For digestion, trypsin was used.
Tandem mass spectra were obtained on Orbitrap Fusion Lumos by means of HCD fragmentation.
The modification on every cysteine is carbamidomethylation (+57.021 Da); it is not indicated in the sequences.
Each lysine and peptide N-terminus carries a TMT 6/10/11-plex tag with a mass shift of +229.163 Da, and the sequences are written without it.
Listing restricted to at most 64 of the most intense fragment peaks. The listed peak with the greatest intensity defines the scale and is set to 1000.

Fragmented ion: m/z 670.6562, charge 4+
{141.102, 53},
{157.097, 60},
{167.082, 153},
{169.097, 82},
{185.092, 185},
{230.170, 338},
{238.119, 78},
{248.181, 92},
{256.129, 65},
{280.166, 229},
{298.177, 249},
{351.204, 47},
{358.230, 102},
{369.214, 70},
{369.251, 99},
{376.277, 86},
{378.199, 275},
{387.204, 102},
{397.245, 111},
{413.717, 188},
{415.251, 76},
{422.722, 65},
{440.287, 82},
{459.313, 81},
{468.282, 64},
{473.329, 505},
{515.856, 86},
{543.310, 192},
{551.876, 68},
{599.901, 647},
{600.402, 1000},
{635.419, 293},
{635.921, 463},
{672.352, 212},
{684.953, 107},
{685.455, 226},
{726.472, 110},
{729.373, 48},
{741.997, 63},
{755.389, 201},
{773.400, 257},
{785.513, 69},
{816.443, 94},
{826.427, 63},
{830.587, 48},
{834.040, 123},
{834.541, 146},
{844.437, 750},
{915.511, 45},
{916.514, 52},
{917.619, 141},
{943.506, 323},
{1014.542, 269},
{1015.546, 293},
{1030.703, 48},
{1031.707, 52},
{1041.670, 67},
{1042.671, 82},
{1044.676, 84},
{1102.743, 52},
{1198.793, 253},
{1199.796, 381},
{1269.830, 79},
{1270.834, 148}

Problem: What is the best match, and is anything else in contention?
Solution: QGQETAVAPSLVAPALSKPK
Confidence: 99%

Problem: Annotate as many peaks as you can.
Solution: 141.10 [internal-AP-CO], 157.10 [internal-PS-CO], 167.08 [internal-PS-H2O], 169.10 [internal-AP], 185.09 [internal-PS], 230.17 [tag ion], 238.12 [internal-APS-H2O], 256.13 [internal-APS], 280.17 [internal-PSL-H2O], 298.18 [internal-PSL], 358.23 [b1], 369.21 [internal-APSL], 376.28 [y1], 397.25 [internal-PSLV], 415.25 [b2], 459.31 [y4++], 468.28 [internal-PSLVA], 473.33 [y2], 515.86 [y5++], 543.31 [b3], 599.90 [y7++], 635.42 [y8++], 672.35 [b4], 684.95 [y9++], 726.47 [internal-PALSK], 755.39 [b5-H2O], 773.40 [b5], 816.44 [a6], 826.43 [b6-H2O], 830.59 [y3], 844.44 [b6], 915.51 [a7], 916.51 [a7 isotope], 917.62 [y4], 943.51 [b7], 1014.54 [b8], 1015.55 [b8 isotope], 1030.70 [y5], 1031.71 [y5 isotope], 1198.79 [y7], 1269.83 [y8]